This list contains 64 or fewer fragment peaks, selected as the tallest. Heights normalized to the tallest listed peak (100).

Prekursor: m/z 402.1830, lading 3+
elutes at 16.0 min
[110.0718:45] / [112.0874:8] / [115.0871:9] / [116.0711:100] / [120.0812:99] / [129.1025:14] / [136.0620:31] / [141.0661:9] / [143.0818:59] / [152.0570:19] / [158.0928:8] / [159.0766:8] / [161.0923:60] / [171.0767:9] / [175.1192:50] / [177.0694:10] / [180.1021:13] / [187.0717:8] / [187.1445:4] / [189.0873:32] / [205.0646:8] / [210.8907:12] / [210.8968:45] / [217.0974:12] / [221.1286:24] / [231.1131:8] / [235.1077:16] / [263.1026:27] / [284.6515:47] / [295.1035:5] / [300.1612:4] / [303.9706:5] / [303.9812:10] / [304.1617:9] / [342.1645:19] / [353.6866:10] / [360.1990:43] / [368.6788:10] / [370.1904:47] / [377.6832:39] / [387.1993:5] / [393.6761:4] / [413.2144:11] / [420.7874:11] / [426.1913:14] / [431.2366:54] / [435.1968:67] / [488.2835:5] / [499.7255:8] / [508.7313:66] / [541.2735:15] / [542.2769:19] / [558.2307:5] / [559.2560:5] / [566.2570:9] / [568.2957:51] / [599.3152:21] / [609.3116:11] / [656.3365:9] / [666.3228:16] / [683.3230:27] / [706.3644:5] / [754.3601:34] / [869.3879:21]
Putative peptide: STFDADHAGQR
Chance of being right: 99%
PTMs: none
Cleavages seen: 9 of 10
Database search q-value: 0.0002
Taxon: Mus musculus
Neutral mass: 1203.527 Da
What each peak is: 110.0718 is imm. H | 112.0874 is imm. R-NH3 | 120.0812 is imm. F | 158.0928 is y1-NH3 | 159.0766 is int DA-CO | 161.0923 is a2 | 171.0767 is b2-H2O | 175.1192 is y1 | 187.0717 is int DA | 189.0873 is b2 | 235.1077 is int FD-CO | 263.1026 is int FD | 284.6515 is y5^2 | 342.1645 is y6^2 | 360.1990 is y3 | 368.6788 is y7-H2O^2 | 377.6832 is y7^2 | 426.1913 is y8-H2O^2 | 431.2366 is y4 | 435.1968 is y8^2 | 499.7255 is y9-H2O^2 | 508.7313 is y9^2 | 559.2560 is y10^2 | 568.2957 is y5 | 683.3230 is y6 | 754.3601 is y7 | 869.3879 is y8

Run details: Sample organism: Mus musculus. Recorded for this sample: material: brain hemisphere dissociated cells; genotype: wild type (R6/2 littermate); treatment: UV cross-linked (254 nm); extract: oligo(dT) pull-down of RNA-bound peptides; method: Q Exactive HF, C18 nanoLC, DDA. Proteolysis was carried out with trypsin. Fragment ions were generated by HCD.